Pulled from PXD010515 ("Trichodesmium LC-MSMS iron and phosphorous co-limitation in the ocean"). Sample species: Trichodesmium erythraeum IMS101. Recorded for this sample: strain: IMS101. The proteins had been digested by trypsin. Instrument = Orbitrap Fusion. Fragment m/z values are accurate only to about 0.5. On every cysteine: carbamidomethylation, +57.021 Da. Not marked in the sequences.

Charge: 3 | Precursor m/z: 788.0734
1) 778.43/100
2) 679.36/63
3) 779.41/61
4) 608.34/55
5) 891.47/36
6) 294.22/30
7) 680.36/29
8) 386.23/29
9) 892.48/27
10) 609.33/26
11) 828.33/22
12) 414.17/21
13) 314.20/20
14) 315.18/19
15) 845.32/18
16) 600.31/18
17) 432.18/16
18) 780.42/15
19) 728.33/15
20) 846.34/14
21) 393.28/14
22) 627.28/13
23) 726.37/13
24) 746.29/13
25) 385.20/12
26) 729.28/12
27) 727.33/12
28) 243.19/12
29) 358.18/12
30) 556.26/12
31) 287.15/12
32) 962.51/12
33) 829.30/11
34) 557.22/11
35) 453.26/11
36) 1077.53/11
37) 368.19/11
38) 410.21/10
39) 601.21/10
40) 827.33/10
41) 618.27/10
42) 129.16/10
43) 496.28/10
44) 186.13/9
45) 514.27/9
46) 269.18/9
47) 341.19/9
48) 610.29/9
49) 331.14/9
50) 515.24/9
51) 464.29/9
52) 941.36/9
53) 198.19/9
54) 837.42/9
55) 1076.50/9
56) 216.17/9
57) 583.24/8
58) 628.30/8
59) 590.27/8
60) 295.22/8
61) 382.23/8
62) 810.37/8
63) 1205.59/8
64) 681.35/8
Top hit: TDNTWQVLEAGANAIVAGSAVFK [near certain]
Mods: none; Mass error: +0.8 ppm; Cleavages seen: 14 of 22; Protein's organism: Trichodesmium erythraeum
What each peak is:
m/z 294.22: y2
m/z 331.14: b3
m/z 393.28: y3
m/z 414.17: b4-H2O
m/z 432.18: b4
m/z 464.29: y4
m/z 590.27: y6-H2O or a5
m/z 608.34: y6
m/z 609.33: y6 isotope
m/z 618.27: b5
m/z 679.36: y7
m/z 680.36: y7 isotope
m/z 728.33: b6-H2O
m/z 746.29: b6
m/z 778.43: y8
m/z 779.41: y8 isotope
m/z 827.33: b7-H2O
m/z 828.33: b7-NH3
m/z 829.30: b7-NH3 isotope
m/z 845.32: b7
m/z 891.47: y9
m/z 962.51: y10
m/z 1076.50: y11